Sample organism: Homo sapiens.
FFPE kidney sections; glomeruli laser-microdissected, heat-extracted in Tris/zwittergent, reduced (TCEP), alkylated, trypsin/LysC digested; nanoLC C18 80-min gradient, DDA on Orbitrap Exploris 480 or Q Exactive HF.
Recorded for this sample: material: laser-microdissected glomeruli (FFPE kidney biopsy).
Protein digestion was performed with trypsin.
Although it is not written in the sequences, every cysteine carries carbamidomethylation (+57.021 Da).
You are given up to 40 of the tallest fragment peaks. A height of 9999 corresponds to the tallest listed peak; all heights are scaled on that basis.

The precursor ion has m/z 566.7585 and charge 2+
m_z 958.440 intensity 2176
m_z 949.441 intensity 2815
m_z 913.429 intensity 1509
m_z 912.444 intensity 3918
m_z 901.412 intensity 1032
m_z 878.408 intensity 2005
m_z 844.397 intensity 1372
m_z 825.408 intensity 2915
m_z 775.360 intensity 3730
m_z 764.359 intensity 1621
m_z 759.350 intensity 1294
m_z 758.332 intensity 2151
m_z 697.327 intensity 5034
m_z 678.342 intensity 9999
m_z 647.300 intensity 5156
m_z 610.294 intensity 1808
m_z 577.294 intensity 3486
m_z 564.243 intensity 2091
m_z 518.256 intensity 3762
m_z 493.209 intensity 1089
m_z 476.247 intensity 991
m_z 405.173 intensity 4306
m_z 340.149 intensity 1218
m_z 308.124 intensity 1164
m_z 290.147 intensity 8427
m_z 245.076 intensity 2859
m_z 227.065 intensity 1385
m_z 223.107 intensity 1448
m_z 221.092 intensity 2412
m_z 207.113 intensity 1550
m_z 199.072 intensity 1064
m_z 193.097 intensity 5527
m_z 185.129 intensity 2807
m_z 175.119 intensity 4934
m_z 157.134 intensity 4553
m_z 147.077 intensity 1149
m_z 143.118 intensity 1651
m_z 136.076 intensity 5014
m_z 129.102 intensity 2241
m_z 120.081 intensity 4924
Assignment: EDLQELN[Deamidated]DR (confidence 0.99)
Modified residues: deamidation on N7 | Calculated monoisotopic mass: 1131.5044 Da | Share of listed intensity explained: 32% | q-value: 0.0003 | Organism: Homo sapiens | Precursor neutral mass: 1131.502 Da | Residues the ladder does not order: E1-D2
Peak labels:
y1: 175.119
y2: 290.147
y3: 405.173
y4: 518.256
y5: 647.300
y6: 775.360
b2: 245.076
y6-NH3: 758.332
b2-H2O: 227.065
b3-H2O: 340.149